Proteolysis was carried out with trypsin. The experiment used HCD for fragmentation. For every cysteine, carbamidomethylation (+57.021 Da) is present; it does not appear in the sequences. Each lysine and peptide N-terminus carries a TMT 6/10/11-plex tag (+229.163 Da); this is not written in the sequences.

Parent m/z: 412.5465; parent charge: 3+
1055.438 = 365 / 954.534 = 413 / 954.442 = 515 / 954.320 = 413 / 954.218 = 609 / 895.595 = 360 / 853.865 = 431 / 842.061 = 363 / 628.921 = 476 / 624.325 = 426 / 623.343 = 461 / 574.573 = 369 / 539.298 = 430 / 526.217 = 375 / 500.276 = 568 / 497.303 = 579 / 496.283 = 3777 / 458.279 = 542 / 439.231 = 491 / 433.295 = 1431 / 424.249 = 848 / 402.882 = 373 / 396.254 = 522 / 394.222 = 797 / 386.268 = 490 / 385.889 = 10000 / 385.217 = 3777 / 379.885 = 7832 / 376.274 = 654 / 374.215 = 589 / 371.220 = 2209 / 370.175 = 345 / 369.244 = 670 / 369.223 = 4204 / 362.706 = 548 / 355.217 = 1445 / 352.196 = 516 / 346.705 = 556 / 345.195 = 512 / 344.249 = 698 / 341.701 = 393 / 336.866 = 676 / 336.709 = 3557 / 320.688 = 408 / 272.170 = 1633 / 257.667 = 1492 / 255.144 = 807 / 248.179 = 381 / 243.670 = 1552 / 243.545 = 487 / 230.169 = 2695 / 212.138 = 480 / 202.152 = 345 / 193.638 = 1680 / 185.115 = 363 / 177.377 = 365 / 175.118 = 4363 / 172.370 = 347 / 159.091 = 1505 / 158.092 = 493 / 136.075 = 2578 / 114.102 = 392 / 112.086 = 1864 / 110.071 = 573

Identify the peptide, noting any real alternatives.
RQWS(+79.97)PPR (95%)

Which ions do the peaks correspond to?
Imm-R-17 at 112.086; y1-17 at 158.092; Imm-W at 159.091; y1 at 175.118; y3^2 at 185.115; b1^2 at 193.638; tag ion at 230.169; y2-17 at 255.144; b2^2 at 257.667; y2 at 272.170; b3-18^2 at 341.701; y3-17 at 352.196; y3 at 369.223; precursor-98^3 at 379.885; b4-98^2 at 385.217; b1 at 386.268; b2-17 at 497.303; y5-98 at 624.325